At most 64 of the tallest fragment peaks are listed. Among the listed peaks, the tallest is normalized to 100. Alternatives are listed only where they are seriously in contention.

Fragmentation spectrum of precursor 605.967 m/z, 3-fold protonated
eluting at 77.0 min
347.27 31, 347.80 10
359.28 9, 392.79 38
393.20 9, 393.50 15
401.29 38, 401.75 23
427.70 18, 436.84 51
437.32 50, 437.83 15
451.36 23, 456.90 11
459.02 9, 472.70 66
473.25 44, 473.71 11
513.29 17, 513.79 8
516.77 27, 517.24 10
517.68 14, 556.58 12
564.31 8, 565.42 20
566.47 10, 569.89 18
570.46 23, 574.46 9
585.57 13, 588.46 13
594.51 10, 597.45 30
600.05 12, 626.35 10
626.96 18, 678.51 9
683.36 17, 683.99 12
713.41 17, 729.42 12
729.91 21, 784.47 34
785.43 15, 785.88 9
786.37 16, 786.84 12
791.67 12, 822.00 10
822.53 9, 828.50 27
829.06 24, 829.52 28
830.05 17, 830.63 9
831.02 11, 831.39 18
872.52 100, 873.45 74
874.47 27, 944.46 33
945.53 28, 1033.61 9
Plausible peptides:
  (tmtpro)-FTC(cam)AC(cam)PDGMLLAR (prob. 0.90)
Monoisotopic mass: 1814.8802 Da | Intensity explained: 23% | Bond coverage: 5 of 12 | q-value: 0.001 | Organism: Homo sapiens
Peak labels:
359.28,y3 +LAR
872.52,y8
436.84,y8^2
516.77,y9^2 +C(cam)
713.41,b3 +(tmtpro)-FTC(cam)
784.47,b4 +A
944.46,b5 +C(cam)
729.42,b10^2
785.88,b11^2 +L
785.43,b4 M+1

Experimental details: Biological source: Homo sapiens. The protease here was trypsin. Acquisition details: instrument Orbitrap Fusion Lumos, fragmentation CID. The fragment scans are low resolution (about ±0.5 m/z).